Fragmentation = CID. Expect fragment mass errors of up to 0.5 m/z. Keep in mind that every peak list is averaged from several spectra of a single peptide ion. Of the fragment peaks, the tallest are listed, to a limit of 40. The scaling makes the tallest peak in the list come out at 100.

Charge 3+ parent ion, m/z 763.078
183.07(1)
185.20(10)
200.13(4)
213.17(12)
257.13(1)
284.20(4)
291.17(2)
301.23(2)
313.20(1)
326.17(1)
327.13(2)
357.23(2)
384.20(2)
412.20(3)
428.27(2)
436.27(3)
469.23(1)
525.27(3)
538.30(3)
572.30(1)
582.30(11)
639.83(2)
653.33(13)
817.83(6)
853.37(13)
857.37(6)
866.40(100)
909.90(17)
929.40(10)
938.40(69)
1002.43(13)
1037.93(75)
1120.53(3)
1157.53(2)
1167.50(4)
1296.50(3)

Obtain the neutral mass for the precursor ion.
The value is 2286.212 Da, the product of (m/z − 1.00728) and 3.

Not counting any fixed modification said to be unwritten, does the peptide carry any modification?
No, nothing to report.

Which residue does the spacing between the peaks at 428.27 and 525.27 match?
For a gap of 97.00, the match is proline (P), with residue mass 97.05.

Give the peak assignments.
291.17 y3 +GSK; 428.27 y4 +H; 525.27 y5 +P; 582.30 y6 +G; 1167.50 y11; 1296.50 y12 +E; 866.40 y16++; 909.90 y17++ +S; 938.40 y18++ +G; 1002.43 y19++ +Q; 1037.93 y20++ +A; 213.17 b2 +LV; 284.20 b3 +A; 412.20 b4 +Q; 469.23 b5 +G; 1120.53 b11; 639.83 y12-H2O++; 857.37 y16-H2O++; 929.40 y18-H2O++; 538.30 b6-H2O; 185.20 a2; 653.33 y7 or b7; 853.37 y9 or b16++

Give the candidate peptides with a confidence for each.
LVAQGSPPLKEWQSLAGPHGSK
Match confidence: high, 99%

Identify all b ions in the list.
b2, b3, b4, b5 and b11.

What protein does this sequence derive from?
Peroxisomal bifunctional enzyme (Ehhadh, P07896), residues 700 to 721.

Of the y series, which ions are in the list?
y3, y4, y5, y6, y11, y12, y16, y17, y18, y19 and y20.

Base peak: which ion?
m/z 866.40 is labelled y16++, which refers to the last 16 residues (PPLKEWQSLAGPHGSK), charge 2+.